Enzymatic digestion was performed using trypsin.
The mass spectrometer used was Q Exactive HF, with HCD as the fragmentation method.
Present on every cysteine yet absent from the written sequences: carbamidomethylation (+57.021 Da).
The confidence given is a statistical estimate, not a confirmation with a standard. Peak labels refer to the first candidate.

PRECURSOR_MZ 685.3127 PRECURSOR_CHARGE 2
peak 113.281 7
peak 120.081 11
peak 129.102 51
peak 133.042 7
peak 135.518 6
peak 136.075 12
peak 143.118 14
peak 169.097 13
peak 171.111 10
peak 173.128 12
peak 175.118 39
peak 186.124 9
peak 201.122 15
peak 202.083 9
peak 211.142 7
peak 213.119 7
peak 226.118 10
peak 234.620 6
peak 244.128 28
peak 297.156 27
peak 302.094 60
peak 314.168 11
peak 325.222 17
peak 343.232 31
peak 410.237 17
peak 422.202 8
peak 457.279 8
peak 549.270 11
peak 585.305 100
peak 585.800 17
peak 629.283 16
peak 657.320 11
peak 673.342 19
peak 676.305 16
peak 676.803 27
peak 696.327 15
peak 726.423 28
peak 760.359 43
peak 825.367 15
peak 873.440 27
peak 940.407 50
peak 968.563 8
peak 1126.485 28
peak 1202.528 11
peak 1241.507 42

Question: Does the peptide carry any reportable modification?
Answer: Nope.

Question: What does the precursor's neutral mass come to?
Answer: 1368.611 Da, i.e. (m/z − 1.00728) × 2.

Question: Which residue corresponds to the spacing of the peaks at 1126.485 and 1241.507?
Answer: Subtraction gives 115.022, which matches the residue mass of aspartate (D) (115.027).

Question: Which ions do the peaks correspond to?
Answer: 175.118 (y1 +R), 549.270 (y5), 696.327 (y6 +F), 825.367 (y7 +E), 940.407 (y8 +D), 1126.485 (y10 +SV), 1241.507 (y11 +D), 244.128 (b2 +KD), 226.118 (b2-H2O), 676.305 (precursor-H2O^2), 676.803 (precursor-NH3^2), 120.081 (imm(F))

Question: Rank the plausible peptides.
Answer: KDSVDEFTSADR
Posterior probability: 99%
Not ruled out: none

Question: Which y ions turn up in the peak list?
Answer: y1, y5, y6, y7, y8, y10 and y11.